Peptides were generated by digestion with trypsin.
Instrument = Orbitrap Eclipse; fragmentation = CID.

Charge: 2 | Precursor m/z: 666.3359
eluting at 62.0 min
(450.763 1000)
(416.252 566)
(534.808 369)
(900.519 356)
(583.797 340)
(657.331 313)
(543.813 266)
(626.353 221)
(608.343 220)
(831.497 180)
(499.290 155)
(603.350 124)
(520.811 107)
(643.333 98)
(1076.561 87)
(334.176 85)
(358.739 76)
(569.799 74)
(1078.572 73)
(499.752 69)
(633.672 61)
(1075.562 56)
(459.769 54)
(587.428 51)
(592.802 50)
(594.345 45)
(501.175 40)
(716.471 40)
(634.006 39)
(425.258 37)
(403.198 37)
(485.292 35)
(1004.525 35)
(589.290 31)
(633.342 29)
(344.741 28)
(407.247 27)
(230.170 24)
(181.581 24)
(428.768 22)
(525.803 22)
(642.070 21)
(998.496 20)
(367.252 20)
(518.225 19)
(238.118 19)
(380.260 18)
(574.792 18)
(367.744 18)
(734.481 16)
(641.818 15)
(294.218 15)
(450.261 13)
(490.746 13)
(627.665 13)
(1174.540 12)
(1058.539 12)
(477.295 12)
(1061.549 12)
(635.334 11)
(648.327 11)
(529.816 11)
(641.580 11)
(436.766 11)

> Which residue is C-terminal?
The residue is phenylalanine (F).

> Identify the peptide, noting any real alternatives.
(+229.16)-K(+229.16)EDS(+79.97)PAF 0.99

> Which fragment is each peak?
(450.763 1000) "b4-H3PO4++"
(416.252 566) "?"
(534.808 369) "b6-H3PO4++"
(900.519 356) "b4-H3PO4"
(583.797 340) "b6++"
(657.331 313) "prec-H2O++"
(543.813 266) "?"
(626.353 221) "?"
(608.343 220) "?"
(831.497 180) "b3"
(499.290 155) "b5-H3PO4++"
(603.350 124) "?"
(520.811 107) "?"
(643.333 98) "?"
(1076.561 87) "?"
(334.176 85) "y3"
(358.739 76) "?"
(569.799 74) "?"
(1078.572 73) "?"
(499.752 69) "b4++"
(633.672 61) "?"
(1075.562 56) "?"
(459.769 54) "?"
(587.428 51) "b1"
(592.802 50) "?"
(594.345 45) "?"
(501.175 40) "y4"
(716.471 40) "b2"
(634.006 39) "?"
(425.258 37) "?"
(403.198 37) "y4-H3PO4"
(485.292 35) "?"
(1004.525 35) "?"
(589.290 31) "?"
(633.342 29) "?"
(344.741 28) "?"
(407.247 27) "?"
(230.170 24) "tag ion"
(181.581 24) "?"
(428.768 22) "?"
(525.803 22) "?"
(642.070 21) "?"
(998.496 20) "b4"
(367.252 20) "?"
(518.225 19) "y5-H3PO4"
(238.118 19) "?"
(380.260 18) "?"
(574.792 18) "b6-H2O++"
(367.744 18) "?"
(734.481 16) "?"
(641.818 15) "?"
(294.218 15) "?"
(450.261 13) "?"
(490.746 13) "b4-H2O++"
(627.665 13) "?"
(1174.540 12) "?"
(1058.539 12) "?"
(477.295 12) "?"
(1061.549 12) "?"
(635.334 11) "?"
(648.327 11) "?"
(529.816 11) "?"
(641.580 11) "?"
(436.766 11) "?"

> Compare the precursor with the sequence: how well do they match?
m/z calculated: 666.3361. Resulting error: -0.2 ppm.

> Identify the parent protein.
Ribonuclease P/MRP protein subunit RPP1, putative (PF3D7_0621500, C6KT53), residues 337 to 343.

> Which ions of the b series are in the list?
b1, b2, b3, b4 and b6.